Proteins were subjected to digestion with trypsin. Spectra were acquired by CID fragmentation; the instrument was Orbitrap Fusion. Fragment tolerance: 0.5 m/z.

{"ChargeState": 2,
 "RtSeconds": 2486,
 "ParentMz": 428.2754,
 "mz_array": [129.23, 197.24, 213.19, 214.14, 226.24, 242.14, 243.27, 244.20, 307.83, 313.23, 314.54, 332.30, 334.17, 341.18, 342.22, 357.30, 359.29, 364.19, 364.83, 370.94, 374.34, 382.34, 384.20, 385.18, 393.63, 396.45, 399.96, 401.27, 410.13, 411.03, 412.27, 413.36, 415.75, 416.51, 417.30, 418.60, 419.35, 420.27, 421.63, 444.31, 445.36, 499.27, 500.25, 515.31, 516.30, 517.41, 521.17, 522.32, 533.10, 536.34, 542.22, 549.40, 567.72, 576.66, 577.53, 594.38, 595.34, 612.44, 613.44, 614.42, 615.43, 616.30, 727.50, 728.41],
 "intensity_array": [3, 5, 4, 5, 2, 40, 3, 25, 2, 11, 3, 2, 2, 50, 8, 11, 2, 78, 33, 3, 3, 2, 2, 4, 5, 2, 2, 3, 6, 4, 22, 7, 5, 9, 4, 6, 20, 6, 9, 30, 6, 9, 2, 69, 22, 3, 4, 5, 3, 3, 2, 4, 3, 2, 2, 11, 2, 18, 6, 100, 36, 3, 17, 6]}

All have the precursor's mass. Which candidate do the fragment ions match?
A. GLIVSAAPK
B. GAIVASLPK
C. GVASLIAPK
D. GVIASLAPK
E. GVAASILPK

B.

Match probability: 0.99
Annotated peaks: y6 at 614.42 | y7²⁺ at 364.19 | y5 at 515.31 | b4 at 341.18 | b3 at 242.14 | y6 isotope at 615.43 | y4 at 444.31 | y2 at 244.20 | y5 isotope at 516.30 | b5 at 412.27 | precursor-H2O²⁺ at 419.35 | b7 at 612.44 | y7 at 727.50 | b7-H2O at 594.38 | y3 at 357.30 | a4 at 313.23 | b6 at 499.27 | b5 isotope at 413.36 | y7 isotope at 728.41 | b7 isotope at 613.44 | y4 isotope at 445.36 | a3 at 214.14 | b7-H2O isotope at 595.34 | b6 isotope at 500.25